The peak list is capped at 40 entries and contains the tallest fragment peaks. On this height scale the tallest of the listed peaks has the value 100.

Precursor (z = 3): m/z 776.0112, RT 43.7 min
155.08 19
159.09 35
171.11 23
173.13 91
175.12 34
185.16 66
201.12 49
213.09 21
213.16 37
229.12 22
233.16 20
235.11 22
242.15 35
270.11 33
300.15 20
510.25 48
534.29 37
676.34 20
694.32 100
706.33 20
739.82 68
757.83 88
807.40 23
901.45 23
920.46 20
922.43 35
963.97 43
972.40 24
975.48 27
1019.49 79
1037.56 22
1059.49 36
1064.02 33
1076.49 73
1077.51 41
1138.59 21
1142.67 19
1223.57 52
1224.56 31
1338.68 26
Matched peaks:
- 534.29: y5
- 694.32: y6 +C[+57.0215]
- 807.40: y7 +I
- 922.43: y8 +D
- 1019.49: y9 +P
- 510.25: y9²⁺
- 1076.49: y10 +G
- 1223.57: y11 +F
- 972.40: b9
- 270.11: GPD internal
Proposed sequence: FGGDTPYSFMFGPDIC[+57.0215]GTQTK
Match probability: 90%
Competing matches: none
Modifications: carbamidomethylation on C16
Molecular formula: C104H148N24O33S2
Calculated monoisotopic mass: 2325.0082 Da
Bonds covered: 8 of 20
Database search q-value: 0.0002

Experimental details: The origin of the sample is Nicotiana benthamiana. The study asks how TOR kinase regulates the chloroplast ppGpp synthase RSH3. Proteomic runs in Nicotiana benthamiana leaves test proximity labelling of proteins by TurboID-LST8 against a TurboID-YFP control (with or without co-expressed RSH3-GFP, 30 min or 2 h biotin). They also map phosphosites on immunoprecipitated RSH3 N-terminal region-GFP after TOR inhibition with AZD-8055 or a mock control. The peptides result from digestion with trypsin. Acquisition details: instrument Q Exactive, fragmentation HCD.